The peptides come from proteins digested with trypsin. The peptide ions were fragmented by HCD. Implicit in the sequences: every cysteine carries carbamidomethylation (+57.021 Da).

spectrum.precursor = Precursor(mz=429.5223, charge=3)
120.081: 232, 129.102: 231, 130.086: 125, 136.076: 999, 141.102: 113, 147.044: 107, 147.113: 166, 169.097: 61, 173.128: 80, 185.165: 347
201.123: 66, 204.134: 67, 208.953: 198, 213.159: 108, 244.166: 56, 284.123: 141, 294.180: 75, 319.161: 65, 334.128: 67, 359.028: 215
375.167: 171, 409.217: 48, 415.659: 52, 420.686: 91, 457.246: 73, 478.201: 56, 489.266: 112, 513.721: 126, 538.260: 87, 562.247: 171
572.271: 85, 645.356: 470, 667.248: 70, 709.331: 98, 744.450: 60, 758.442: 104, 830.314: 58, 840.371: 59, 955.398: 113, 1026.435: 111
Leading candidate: YPADMHDYFK
Probability: 99%
Could also be: none close
Modifications: none
Mass error: +1.0 ppm
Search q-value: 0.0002
Fragment matches:
immonium Y	136.076
immonium F	120.081
y1-H2O	129.102
y9³⁺	375.167
y9²⁺	562.247
y1	147.113
internal-PAD	284.123
y8²⁺	513.721
y1-NH3	130.086
internal-PA-CO	141.102
y7	955.398
y8	1026.435
y5	709.331
y6²⁺	420.686
y4	572.271
y2	294.180
y3	457.246
internal-PADMHD	667.248
internal-PA	169.097
y6	840.371
b7	830.314
y7²⁺	478.201
b7²⁺	415.659